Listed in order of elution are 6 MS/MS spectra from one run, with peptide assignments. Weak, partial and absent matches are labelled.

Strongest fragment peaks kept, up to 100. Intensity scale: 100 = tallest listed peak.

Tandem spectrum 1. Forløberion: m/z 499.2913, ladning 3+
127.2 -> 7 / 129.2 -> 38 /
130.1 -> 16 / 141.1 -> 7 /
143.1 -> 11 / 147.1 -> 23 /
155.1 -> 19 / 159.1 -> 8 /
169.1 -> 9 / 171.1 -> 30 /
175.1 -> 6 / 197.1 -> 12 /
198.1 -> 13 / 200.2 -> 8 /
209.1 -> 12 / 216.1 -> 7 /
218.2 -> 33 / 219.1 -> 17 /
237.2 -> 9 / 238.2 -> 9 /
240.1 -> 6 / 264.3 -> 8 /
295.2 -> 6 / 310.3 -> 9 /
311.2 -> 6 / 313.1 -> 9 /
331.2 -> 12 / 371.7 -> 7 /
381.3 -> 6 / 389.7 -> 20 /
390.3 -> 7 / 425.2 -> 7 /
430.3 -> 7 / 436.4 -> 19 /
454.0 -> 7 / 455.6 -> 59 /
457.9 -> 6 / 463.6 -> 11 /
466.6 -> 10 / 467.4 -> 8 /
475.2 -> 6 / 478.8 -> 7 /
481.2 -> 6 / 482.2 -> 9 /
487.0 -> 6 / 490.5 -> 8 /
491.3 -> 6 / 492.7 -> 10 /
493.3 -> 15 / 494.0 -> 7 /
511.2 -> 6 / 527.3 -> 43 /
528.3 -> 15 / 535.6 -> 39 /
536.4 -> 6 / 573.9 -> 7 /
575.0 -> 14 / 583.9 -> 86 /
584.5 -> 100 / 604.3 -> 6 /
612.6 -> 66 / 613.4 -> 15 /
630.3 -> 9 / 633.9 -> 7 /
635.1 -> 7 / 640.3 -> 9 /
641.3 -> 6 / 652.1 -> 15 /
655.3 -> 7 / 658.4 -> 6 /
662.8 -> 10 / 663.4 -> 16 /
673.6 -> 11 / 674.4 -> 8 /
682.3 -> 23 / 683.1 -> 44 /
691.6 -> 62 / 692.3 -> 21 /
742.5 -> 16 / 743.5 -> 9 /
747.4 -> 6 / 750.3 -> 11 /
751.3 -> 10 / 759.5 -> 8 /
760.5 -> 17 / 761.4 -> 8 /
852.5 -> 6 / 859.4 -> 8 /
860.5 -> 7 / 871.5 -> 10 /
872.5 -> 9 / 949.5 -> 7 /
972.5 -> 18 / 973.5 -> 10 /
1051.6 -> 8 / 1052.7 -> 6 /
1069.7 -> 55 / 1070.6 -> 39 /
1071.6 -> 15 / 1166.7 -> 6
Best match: no reliable match

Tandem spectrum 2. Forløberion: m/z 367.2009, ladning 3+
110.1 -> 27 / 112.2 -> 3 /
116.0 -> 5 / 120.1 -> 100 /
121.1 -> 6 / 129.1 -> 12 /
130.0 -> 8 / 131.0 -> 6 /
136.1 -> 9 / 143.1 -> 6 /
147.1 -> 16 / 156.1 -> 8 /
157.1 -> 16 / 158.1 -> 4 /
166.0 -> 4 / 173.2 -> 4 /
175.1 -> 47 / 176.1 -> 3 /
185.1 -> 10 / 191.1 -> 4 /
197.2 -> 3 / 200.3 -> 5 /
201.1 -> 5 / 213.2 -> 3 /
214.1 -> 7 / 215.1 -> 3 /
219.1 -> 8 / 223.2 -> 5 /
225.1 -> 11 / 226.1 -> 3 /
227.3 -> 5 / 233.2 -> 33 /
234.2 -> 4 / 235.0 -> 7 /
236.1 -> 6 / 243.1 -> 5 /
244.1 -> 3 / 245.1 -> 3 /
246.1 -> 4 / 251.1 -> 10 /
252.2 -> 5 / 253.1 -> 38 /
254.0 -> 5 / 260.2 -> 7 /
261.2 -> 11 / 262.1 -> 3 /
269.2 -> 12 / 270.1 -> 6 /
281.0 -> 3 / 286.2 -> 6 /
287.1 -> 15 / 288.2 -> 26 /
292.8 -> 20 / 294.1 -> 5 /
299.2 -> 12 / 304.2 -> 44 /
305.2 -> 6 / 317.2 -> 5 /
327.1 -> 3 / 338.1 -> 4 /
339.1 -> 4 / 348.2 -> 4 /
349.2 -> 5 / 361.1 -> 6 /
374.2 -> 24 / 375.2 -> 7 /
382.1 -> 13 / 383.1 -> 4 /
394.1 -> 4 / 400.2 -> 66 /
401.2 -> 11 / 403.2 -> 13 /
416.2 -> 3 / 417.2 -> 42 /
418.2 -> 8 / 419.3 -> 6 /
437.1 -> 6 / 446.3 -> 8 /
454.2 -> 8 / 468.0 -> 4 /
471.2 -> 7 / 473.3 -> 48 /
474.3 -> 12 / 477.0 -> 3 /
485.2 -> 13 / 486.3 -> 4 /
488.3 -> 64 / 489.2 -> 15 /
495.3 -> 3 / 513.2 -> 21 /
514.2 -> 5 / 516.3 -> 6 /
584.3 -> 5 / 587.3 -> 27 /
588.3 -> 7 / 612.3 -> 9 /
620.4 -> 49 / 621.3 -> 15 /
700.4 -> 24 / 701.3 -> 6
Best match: FDHLVAIER 99%
Marked peaks:
110.1 → H immonium
120.1 → F immonium
157.1 → y(1)-H2O
175.1 → y(1)
287.1 → y(2)-NH3
304.2 → y(2)
382.1 → b(3)-H2O
383.1 → b(3)-H2O+i
400.2 → b(3)
401.2 → b(3)+i
417.2 → y(3)
418.2 → y(3)+i
488.3 → y(4)
489.2 → y(4)+i
513.2 → b(4)
514.2 → b(4)+i
587.3 → y(5)
588.3 → y(5)+i
612.3 → b(5)
700.4 → y(6)
701.3 → y(6)+i

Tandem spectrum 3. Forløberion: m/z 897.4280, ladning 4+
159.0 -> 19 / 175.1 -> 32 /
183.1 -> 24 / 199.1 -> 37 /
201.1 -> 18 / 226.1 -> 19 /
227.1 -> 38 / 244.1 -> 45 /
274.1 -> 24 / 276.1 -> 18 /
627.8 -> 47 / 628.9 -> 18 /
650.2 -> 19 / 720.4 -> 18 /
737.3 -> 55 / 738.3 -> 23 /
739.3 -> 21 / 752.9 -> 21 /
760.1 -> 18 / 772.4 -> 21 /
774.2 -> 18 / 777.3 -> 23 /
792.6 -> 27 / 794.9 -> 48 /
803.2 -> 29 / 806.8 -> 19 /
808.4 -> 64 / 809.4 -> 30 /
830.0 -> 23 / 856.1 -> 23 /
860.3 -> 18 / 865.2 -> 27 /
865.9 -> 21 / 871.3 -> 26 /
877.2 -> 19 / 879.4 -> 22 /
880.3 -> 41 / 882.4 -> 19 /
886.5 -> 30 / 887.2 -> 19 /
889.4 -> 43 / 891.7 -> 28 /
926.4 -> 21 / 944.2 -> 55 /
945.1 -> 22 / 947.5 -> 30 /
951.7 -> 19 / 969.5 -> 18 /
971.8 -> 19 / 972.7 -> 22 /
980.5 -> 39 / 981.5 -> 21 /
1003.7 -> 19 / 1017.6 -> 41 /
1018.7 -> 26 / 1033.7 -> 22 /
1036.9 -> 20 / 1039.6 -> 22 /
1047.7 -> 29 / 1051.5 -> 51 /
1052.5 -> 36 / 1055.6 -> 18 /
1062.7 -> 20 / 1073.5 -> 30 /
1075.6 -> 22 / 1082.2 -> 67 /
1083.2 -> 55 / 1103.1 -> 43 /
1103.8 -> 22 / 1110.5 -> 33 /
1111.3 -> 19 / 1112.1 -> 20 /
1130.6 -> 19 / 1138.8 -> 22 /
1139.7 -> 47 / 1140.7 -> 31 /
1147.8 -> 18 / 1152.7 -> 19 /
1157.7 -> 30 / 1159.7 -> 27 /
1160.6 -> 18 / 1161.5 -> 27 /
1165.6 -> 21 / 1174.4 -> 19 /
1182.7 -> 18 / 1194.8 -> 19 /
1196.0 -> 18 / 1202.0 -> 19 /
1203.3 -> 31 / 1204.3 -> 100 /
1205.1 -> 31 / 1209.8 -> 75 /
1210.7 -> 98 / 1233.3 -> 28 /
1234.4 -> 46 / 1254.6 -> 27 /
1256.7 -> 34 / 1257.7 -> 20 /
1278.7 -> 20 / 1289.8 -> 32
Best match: unassigned

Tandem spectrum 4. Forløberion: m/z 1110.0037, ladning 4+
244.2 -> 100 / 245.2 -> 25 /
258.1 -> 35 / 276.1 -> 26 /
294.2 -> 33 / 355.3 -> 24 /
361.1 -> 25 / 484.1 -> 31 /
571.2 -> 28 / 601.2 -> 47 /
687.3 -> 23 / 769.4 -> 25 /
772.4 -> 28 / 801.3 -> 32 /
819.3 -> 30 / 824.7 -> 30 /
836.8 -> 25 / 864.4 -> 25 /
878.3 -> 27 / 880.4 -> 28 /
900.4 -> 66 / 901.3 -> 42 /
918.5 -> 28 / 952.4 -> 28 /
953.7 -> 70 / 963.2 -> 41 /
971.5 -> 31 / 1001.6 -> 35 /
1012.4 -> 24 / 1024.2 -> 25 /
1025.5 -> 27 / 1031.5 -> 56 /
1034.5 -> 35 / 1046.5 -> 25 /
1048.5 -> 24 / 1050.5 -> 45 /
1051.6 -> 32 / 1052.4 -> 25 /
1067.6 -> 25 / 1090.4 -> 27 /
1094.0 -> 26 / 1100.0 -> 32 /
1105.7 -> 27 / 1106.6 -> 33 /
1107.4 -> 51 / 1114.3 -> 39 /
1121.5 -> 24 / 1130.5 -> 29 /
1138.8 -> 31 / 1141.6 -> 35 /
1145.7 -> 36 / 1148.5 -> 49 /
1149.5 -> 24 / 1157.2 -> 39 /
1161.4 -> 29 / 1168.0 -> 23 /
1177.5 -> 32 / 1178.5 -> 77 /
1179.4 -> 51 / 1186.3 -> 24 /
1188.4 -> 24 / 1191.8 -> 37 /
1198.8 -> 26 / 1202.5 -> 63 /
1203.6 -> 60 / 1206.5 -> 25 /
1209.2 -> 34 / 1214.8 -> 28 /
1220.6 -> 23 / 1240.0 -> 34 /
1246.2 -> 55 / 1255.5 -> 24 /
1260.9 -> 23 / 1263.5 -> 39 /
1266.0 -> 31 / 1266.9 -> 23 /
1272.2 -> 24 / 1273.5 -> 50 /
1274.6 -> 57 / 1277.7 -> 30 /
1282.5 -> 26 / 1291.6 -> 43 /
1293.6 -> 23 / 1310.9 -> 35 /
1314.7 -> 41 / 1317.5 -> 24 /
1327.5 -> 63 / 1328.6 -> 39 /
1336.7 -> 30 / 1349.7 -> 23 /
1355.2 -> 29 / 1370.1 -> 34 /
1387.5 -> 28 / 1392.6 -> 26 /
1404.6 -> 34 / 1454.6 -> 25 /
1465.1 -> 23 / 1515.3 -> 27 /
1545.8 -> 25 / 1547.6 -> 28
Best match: unassigned

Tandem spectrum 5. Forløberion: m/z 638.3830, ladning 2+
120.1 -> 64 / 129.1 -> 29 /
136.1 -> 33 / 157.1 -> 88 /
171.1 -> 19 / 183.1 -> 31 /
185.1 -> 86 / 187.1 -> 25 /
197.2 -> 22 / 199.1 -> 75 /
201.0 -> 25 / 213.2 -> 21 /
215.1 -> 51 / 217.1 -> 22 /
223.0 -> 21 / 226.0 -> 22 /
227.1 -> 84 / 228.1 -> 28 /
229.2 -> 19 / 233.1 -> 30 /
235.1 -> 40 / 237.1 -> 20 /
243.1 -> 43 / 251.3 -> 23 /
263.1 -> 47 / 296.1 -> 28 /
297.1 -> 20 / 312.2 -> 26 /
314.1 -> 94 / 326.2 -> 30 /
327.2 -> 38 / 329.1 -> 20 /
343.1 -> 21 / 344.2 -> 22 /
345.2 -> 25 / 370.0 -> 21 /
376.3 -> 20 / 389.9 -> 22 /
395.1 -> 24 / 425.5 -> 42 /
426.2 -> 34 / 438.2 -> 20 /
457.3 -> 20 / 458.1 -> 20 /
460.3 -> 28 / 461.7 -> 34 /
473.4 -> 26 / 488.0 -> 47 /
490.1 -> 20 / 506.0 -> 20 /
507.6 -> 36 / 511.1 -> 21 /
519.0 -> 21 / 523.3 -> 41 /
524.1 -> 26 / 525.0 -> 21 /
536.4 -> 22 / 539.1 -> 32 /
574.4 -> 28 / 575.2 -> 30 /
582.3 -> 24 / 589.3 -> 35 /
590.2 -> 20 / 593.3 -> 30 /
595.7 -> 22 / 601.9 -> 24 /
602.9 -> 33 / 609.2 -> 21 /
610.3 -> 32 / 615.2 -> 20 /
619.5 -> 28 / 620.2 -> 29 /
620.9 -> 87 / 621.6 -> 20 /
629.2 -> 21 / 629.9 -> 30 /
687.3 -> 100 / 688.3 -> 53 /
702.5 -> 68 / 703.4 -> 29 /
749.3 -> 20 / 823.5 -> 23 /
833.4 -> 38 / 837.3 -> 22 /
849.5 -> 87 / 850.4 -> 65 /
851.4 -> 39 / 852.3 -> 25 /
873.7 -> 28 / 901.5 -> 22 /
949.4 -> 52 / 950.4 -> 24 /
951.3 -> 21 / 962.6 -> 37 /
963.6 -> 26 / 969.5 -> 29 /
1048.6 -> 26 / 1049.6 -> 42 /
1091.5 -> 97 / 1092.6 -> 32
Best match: ALELFLESLLK 90%
Marked peaks:
120.1 → F immonium
157.1 → a(2)
185.1 → b(2)
296.1 → b(3)-H2O
314.1 → b(3)
425.5 → y(7)²⁺
460.3 → y(4)
574.4 → b(5)
589.3 → y(5)
602.9 → y(10)²⁺
687.3 → b(6)
688.3 → b(6)+i
702.5 → y(6)
703.4 → y(6)+i
849.5 → y(7)
962.6 → y(8)
963.6 → y(8)+i
1091.5 → y(9)
1092.6 → y(9)+i

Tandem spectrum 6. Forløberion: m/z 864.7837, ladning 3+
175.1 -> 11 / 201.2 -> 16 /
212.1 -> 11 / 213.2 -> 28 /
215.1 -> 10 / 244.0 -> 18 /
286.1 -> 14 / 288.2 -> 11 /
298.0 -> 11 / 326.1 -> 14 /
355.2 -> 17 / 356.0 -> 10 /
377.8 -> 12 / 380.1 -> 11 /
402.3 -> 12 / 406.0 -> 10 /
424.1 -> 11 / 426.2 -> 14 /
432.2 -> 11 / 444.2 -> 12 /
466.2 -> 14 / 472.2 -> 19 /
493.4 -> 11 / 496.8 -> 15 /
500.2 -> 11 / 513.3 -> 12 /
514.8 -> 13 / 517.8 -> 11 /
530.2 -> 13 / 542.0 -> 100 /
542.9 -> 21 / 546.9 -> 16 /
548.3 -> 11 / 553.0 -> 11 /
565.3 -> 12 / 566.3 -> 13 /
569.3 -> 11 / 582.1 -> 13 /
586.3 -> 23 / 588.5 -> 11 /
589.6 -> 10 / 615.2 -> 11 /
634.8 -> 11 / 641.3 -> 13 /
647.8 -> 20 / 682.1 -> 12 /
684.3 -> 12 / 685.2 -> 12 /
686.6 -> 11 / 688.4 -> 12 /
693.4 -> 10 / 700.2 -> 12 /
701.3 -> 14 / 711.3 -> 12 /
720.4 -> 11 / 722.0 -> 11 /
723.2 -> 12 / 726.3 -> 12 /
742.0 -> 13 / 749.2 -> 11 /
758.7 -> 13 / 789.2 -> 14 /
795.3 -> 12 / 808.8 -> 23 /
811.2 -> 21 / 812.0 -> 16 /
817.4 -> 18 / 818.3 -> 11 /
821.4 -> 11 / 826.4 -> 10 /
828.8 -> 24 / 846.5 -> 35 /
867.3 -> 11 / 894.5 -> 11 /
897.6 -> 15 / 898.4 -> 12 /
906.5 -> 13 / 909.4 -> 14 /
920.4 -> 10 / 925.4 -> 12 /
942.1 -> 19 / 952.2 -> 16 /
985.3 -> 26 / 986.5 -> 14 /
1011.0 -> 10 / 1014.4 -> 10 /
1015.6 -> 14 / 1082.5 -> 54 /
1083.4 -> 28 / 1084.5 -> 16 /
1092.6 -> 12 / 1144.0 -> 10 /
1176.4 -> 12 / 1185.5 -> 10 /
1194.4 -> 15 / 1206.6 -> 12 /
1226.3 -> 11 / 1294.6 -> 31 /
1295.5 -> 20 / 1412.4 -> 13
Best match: unassigned

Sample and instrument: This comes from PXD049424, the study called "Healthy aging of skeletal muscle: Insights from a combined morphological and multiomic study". The sample originates from Homo sapiens. Sample conditions: material: skeletal muscle biopsy; clinical group: healthy (no neuromuscular disorder); extract: whole tissue protein lysate, tryptic digest. Proteins were proteolysed with trypsin. Spectra were acquired by HCD fragmentation; the instrument was Orbitrap Fusion Lumos. Low-resolution MS/MS; allow 0.5 m/z on fragment masses.